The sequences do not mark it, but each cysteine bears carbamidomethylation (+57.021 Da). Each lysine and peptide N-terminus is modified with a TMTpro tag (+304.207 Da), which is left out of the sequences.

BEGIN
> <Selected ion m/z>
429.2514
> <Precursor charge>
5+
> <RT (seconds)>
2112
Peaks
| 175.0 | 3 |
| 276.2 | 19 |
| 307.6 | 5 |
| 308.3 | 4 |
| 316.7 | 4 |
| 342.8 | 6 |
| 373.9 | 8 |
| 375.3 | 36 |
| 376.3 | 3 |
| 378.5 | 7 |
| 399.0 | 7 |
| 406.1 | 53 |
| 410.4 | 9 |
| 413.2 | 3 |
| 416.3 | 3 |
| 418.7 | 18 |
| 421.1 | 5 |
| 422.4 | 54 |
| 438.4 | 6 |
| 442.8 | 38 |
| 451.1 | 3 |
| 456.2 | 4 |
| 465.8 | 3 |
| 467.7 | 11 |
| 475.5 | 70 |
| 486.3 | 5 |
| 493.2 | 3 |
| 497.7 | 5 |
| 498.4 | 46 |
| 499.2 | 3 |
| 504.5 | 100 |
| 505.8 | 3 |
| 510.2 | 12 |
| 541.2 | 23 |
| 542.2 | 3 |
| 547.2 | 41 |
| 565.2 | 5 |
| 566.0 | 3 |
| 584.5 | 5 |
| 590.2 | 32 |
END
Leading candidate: HKHIAEVSQEVTR
Assignment confidence: probable, 95%
Also possible: nothing close
Theoretical neutral mass: 2141.2202 Da
Precursor error: +0.2 ppm
Explained intensity: 47%
Bonds covered: 5 of 12
Measured neutral mass: 2141.221 Da
Annotation:
mz,ion
276.2,y2
375.3,y3
376.3,y3 iso1
475.5,b7+++
486.3,y4-H2O
504.5,y4
510.2,y9++
547.2,b9+++
590.2,b10+++

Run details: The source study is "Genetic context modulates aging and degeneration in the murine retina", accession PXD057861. Sample source (organism): Mus musculus. Enzymatic digestion was performed using trypsin. Instrument: Orbitrap Eclipse, CID. The fragment scans are low resolution (about ±0.5 m/z).